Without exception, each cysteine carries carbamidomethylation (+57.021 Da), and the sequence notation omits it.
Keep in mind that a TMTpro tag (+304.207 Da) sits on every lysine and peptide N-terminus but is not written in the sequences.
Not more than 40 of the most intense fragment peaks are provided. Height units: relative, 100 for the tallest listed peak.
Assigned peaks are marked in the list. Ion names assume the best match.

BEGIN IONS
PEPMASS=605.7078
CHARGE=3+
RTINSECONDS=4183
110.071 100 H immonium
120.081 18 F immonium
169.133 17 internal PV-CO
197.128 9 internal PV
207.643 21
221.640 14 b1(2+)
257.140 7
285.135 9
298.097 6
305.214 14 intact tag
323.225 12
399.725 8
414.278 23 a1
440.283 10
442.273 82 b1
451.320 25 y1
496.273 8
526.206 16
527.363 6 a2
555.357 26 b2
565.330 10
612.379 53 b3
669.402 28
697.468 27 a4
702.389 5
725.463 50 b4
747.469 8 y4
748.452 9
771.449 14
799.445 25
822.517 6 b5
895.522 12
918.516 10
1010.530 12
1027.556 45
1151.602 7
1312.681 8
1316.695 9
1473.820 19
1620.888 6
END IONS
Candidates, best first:
1. HLGLPVFNT[-18.0106]VK - 45%
Precursor neutral mass: 1814.102 Da

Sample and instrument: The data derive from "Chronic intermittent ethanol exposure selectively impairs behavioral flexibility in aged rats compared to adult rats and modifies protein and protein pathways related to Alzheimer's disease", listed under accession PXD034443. The biological source of the sample is Rattus norvegicus. The sample: material: hippocampus; time: aged (70 weeks old at start); tmt mix: ethanol gavage and water gavage rats; fraction: 23. Digestion enzyme: trypsin. Instrument | Q Exactive HF.